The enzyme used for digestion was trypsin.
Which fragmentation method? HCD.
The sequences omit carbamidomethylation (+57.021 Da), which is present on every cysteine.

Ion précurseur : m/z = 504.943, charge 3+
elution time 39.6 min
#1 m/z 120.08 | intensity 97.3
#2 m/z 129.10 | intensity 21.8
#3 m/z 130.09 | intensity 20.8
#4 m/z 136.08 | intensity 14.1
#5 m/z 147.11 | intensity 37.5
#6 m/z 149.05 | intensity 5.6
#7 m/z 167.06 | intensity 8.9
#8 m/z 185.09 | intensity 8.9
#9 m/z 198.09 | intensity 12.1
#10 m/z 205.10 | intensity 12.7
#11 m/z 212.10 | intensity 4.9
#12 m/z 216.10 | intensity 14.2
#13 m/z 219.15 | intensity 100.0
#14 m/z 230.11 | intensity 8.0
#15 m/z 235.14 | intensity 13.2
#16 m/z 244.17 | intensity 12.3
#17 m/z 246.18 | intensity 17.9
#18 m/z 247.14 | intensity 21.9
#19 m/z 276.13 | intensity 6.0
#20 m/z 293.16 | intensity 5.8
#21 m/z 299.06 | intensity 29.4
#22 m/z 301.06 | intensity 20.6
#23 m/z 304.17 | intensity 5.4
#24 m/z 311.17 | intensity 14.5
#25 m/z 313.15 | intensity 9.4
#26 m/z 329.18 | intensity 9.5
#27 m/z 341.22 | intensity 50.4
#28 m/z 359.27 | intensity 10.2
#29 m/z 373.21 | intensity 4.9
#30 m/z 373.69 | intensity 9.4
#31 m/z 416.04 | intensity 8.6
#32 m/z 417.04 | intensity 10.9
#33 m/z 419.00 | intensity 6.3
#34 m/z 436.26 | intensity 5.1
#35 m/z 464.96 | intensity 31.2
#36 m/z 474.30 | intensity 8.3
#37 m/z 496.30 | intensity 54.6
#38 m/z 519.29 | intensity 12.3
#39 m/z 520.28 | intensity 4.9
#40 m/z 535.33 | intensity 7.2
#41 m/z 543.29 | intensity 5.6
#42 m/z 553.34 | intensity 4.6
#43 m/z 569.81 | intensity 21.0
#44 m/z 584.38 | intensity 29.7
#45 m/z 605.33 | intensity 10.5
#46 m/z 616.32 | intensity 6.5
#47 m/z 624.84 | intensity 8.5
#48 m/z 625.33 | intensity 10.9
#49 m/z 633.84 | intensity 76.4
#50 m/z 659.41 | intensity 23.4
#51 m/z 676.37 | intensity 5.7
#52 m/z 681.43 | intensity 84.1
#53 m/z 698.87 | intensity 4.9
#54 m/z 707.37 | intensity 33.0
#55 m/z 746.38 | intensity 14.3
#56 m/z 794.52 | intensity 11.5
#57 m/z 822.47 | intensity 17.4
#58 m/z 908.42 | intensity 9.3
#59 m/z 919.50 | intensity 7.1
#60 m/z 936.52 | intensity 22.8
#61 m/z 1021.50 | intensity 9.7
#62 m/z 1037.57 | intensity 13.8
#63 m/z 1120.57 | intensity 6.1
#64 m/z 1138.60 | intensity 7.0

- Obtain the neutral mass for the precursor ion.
  Mass (neutral) 1511.807 Da, computed as (m/z − 1.00728) × 3.

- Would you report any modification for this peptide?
  No, none.

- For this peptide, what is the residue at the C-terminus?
  Lysine [K].

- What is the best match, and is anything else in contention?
  VFGATTNYGKDIVK
Assignment confidence: 0.99

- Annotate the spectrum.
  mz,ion
147.11,y1
246.18,y2
359.27,y3
474.30,y4
659.41,y6
822.47,y7
936.52,y8
1037.57,y9
519.29,y9²⁺
1138.60,y10
569.81,y10²⁺
605.33,y11²⁺
633.84,y12²⁺
707.37,y13²⁺
247.14,b2
304.17,b3
129.10,y1-H2O
130.09,y1-NH3
584.38,y5-H2O
919.50,y8-NH3
624.84,y12-H2O²⁺
219.15,a2
198.09,internal TN-H2O
205.10,internal FG
212.10,internal GAT-H2O
216.10,internal TN
230.11,internal GAT
276.13,internal FGA
120.08,immonium F
136.08,immonium Y
625.33,y12-H2O²⁺ iso1